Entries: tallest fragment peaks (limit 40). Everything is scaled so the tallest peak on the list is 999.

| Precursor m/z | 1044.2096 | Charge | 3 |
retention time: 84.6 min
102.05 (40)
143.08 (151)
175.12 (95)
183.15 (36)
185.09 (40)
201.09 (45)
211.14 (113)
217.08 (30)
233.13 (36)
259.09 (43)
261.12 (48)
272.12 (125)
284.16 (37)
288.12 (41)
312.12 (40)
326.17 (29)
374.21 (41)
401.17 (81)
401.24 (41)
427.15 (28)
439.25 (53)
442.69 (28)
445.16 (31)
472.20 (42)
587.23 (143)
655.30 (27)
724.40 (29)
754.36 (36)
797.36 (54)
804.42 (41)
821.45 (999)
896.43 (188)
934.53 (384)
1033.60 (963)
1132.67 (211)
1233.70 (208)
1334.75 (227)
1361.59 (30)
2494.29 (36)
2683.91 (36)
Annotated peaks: 175.12 y(1) +R | 724.40 y(6) | 821.45 y(7) +P | 934.53 y(8) +L | 1033.60 y(9) +V | 1132.67 y(10) +V | 1233.70 y(11) +T | 1334.75 y(12) +T | 143.08 b(2) +AA | 272.12 b(3) +E | 401.17 b(4) +E | 472.20 b(5) +A | 587.23 b(6) +D | 797.36 b(8) +PL | 896.43 b(9) +V | 804.42 y(7)-NH3 | 183.15 int PL-CO | 201.09 int AE | 211.14 int PL | 217.08 int SE | 233.13 int PY-CO | 259.09 int EE | 261.12 int PY | 288.12 int SEA | 326.17 int DPL | 374.21 int LPY | 401.24 int TTVV | 439.25 int PLVE | 445.16 int EEAD | 102.05 Imm-E
Match: AAEEADPLVENGLSEASITTVVLPYITTAR
Conf.: 99%
Modifications: none
Calculated mass: 3129.6081 Da
Protein: Dipeptidase (HMPREF9195_00559, A0AA87NTU3)

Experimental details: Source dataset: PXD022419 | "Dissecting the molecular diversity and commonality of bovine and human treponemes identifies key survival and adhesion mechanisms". Conditions of this sample: material: cell pellet. The peptides result from digestion with trypsin. Recorded on Q Exactive.